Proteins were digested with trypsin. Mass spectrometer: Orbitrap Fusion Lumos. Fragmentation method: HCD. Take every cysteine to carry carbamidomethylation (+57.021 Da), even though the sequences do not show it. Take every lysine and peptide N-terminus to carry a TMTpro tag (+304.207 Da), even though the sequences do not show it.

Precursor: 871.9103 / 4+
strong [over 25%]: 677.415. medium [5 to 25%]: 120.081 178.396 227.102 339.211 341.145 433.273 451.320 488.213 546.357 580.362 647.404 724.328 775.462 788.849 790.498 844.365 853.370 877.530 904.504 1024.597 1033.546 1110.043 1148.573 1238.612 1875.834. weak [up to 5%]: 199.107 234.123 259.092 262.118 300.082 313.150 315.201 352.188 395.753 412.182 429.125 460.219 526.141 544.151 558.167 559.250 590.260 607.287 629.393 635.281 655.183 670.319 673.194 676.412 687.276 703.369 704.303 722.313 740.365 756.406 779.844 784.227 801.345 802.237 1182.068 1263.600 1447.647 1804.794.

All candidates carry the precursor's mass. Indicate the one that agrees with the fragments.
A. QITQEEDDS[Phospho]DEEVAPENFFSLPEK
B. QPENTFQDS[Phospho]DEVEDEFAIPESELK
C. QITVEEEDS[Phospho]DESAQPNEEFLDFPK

A, peptide QITQEEDDS[Phospho]DEEVAPENFFSLPEK.

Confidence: 0.99
Marked peaks:
y1 451.320
y2 580.362
y3 677.415
y3++ 339.211
y4 790.498
y4++ 395.753
y5 877.530
y6 1024.597
y10++ 756.406
b1 433.273
b2 546.357
b3 647.404
b4 775.462
b5 904.504
b6 1033.546
b7 1148.573
b8 1263.600
b3-H2O 629.393
b10-H3PO4 1447.647
b13-H3PO4 1804.794
b14-H3PO4 1875.834
int. PE-CO 199.107
int. PE 227.102
int. NF-CO 234.123
int. EE 259.092
int. NF 262.118
int. PEN 341.145
int. APEN 412.182
int. PENF 488.213
int. PENFF 635.281
int. PENFFS 722.313
F immonium 120.081